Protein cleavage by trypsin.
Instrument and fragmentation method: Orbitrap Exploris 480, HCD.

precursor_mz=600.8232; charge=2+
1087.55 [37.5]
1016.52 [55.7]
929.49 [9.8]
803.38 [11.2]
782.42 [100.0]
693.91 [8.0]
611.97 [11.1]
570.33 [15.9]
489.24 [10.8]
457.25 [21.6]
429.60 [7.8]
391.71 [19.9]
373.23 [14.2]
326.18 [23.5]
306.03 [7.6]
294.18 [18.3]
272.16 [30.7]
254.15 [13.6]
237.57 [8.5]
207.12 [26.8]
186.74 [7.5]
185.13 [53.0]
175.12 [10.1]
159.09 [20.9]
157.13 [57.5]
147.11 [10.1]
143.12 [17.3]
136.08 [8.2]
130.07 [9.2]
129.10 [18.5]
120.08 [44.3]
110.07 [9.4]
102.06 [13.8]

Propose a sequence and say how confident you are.
#1 LASFPDIYFK | firm

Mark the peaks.
ion	m/z
F immonium	120.08
y1-18	129.10
Y immonium	136.08
y1	147.11
a2	157.13
b2	185.13
b3-18	254.15
b3	272.16
y2	294.18
internal PDI	326.18
y6(2+)	391.71
y3	457.25
internal PDIY	489.24
y4	570.33
y6	782.42
y7	929.49
y8	1016.52
y9	1087.55

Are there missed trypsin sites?
No, none.

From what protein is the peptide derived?
Phosphohydrolase (C3Y92_18185, A0A4P6I4X0, Solidesulfovibrio carbinolicus), residues 147 to 156.